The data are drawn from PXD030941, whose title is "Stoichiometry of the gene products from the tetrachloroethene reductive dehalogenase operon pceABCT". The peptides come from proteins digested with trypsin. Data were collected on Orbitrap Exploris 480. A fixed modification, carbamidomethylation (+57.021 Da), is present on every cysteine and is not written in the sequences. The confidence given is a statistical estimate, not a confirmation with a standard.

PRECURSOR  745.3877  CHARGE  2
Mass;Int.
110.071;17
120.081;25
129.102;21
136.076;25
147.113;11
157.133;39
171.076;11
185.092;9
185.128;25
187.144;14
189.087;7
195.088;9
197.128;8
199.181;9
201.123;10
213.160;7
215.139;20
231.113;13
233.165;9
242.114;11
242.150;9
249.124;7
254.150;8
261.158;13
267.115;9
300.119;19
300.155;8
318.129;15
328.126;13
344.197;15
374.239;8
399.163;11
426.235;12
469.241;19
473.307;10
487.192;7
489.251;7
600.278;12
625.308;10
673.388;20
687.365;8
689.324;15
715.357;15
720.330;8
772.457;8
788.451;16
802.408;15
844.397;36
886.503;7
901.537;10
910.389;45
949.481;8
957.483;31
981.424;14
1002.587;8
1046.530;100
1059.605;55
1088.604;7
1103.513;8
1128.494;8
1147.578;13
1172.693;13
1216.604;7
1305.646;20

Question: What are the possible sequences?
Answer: ALGTTPFLGYHELA
Posterior probability: 0.99

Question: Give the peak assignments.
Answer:
* 1046.53 = y9+
* 157.13 = a2+
* 185.13 = b2+
* 136.08 = imm Y
* 120.08 = imm F
* 1305.65 = y12+
* 469.24 = y4+
* 110.07 = imm H
* 802.41 = y7+
* 715.36 = int(PFLGYH)
* 689.32 = y6+
* 1147.58 = y10+
* 426.24 = b5-H2O+
* 242.15 = b3+
* 949.48 = y8+
* 300.16 = int(TTP)
* 487.19 = int(GYHE)

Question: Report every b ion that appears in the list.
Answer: b2 and b3.